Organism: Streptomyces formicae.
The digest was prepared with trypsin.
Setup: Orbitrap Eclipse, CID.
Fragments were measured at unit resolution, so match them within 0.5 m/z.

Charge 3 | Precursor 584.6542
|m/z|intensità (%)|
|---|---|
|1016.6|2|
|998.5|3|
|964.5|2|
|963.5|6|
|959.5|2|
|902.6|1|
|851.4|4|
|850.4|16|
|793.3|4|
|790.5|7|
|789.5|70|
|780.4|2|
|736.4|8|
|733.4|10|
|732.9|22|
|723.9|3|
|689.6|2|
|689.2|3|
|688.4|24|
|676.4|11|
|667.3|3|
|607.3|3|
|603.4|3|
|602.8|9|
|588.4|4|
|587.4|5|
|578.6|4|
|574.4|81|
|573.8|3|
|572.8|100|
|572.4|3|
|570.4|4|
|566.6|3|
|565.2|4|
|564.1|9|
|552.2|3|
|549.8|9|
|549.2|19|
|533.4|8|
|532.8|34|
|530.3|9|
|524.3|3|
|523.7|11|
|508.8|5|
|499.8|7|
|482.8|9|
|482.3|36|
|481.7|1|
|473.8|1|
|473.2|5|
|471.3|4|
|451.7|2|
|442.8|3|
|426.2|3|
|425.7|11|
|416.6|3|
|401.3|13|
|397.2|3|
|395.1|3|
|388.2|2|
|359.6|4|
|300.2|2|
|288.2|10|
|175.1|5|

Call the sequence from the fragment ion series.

At charge 3+, a precursor m/z of 584.6542 gives a neutral mass of 1750.941 Da.

y series, read from the C-terminus, starting from water plus a proton (19.018):
y1 175.1: +156.1 = R
y2 288.2: +113.1 = L/I
y3 401.3: +113.1 = L/I
y4 530.3: +129.0 = E
y5 587.4: +57.1 = G
y6 688.4: +101.0 = T
y8 902.6: +214.2 = maybe D + V, or L/I + T; order not shown
y9 959.5: +56.9 = G
y10 1016.6: +57.1 = G
Going from the last y ion to the whole peptide (MH+): 735.3 = an open gap

Start at 1.007 (a proton) and follow the b series from the N-terminus:
b(n) 607.3: +606.3 = an open gap
b(n) 736.4: +129.1 = E
b(n) 793.3: +56.9 = G
b(n) 850.4: +57.1 = G
b(n) 963.5: +113.1 = L/I

Joining the ladders at b 963.5 and y 688.4: 101.1 = T

What the steps support is <606.3>EGGLTTGELLR; they leave the rest open. Any L could be I.

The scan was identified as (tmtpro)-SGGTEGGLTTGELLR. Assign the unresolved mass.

- (tmtpro)-SGGT: calculated 606.330, observed 606.3
The whole peptide comes to 1750.939 Da, against 1750.941 measured.

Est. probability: 99%
Peak assignments:
- b10-H2O++, 574.4
- b14++ or y7, 789.5
- b8++, 482.3
- b9++, 532.8
- y6, 688.4
- b13++, 732.9
- b7, 850.4
- y3, 401.3
- b9-H2O++, 523.7
- b7++, 425.7
- b12++, 676.4
- y2, 288.2
- b11-H2O++, 602.8
- y4, 530.3
- b5, 736.4
- b8, 963.5
- y5, 587.4
- b8-H2O++, 473.2
- y10++, 508.8
- y1, 175.1
- b6, 793.3
- y5-NH3, 570.4
- b7 isotope, 851.4
- y6 isotope, 689.2
- y7++, 395.1
- b4, 607.3
- b13-H2O++, 723.9
- b8 isotope, 964.5
- b14-H2O++, 780.4
- y10, 1016.6
- y9, 959.5
- y8, 902.6